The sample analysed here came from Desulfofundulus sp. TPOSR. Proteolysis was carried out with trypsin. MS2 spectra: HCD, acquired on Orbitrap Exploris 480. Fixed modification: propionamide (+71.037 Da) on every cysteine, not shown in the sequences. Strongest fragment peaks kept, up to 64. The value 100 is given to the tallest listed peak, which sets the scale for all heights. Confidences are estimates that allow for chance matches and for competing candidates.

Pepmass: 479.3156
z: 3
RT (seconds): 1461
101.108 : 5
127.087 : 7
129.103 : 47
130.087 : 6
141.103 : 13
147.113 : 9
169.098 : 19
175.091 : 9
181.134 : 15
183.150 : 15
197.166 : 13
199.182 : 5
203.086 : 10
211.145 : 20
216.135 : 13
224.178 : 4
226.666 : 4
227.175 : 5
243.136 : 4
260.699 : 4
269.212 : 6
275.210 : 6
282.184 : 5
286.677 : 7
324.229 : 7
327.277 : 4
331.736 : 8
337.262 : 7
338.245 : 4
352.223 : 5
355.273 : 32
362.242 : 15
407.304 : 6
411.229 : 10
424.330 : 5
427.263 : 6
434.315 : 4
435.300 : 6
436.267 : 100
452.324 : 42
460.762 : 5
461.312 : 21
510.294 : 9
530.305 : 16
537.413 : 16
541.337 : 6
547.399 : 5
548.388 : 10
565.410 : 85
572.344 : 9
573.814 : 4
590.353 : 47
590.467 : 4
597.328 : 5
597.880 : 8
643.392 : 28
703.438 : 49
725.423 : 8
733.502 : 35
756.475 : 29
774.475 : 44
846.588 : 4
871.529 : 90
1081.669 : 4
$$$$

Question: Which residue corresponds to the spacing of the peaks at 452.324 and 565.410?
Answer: Here the gap is 113.086, a match for leucine or isoleucine (L/I) with its residue mass of 113.084.

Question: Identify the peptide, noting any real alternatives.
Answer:
1. KILPIPAIEVSKK (99%)

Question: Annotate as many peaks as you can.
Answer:
ion	m/z
a1	101.108
y1-H2O	129.103
y1-NH3	130.087
internal PA-CO	141.103
y1	147.113
internal PA	169.098
internal LP-CO	183.150
internal IL-CO	199.182
internal LP	211.145
internal SK	216.135
b2-H2O	224.178
b4^2+	226.666
internal IL	227.175
internal IE	243.136
y2	275.210
internal IPA	282.184
y5-H2O^2+	286.677
internal ILP	324.229
a3	327.277
b6^2+	331.736
b3-H2O	337.262
b3-NH3	338.245
y6^2+	352.223
b3	355.273
y3	362.242
internal PAIE	411.229
a4	424.330
y8-H2O^2+	427.263
b4-H2O	434.315
b4-NH3	435.300
y8^2+	436.267
b4	452.324
y4	461.312
internal PAIEV	510.294
a5	537.413
y10^2+	541.337
b5-H2O	547.399
b5-NH3	548.388
b5	565.410
y5-H2O	572.344
y5	590.353
internal PAIEVS	597.328
y11^2+	597.880
y6	703.438
b7	733.502
y7	774.475
b8	846.588
y8	871.529
y10	1081.669